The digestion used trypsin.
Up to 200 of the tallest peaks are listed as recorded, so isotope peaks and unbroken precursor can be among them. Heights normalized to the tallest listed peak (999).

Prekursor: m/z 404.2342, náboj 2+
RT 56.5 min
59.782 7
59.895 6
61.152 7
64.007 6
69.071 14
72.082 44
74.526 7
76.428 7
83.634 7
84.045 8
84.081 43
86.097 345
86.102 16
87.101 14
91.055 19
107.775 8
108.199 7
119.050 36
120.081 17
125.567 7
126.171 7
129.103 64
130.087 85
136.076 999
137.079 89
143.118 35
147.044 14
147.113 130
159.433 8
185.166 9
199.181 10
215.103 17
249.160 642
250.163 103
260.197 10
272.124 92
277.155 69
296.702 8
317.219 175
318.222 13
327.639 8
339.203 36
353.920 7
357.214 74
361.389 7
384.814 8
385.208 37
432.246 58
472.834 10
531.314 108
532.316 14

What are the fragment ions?
immonium V (72.082) | immonium K-17 (84.081) | immonium L/I (86.097) | immonium L/I M+1 (87.101) | y1-18 (129.103) | y1-17 (130.087) | immonium Y (136.076) | immonium Y M+1 (137.079) | y1 (147.113) | int VD (215.103) | a2 (249.160) | a2 M+1 (250.163) | y2 (260.197) | int VDG (272.124) | b2 (277.155) | y3 (317.219) | y3 M+1 (318.222) | int IVDG (385.208) | y4 (432.246) | y5 (531.314) | y5 M+1 (532.316)

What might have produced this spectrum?
1) YIVDGIK (prob. 99%)

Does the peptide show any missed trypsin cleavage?
The peptide contains none.

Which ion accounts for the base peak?
Ion immonium Y is the peak at m/z 136.076: the immonium ion of tyrosine.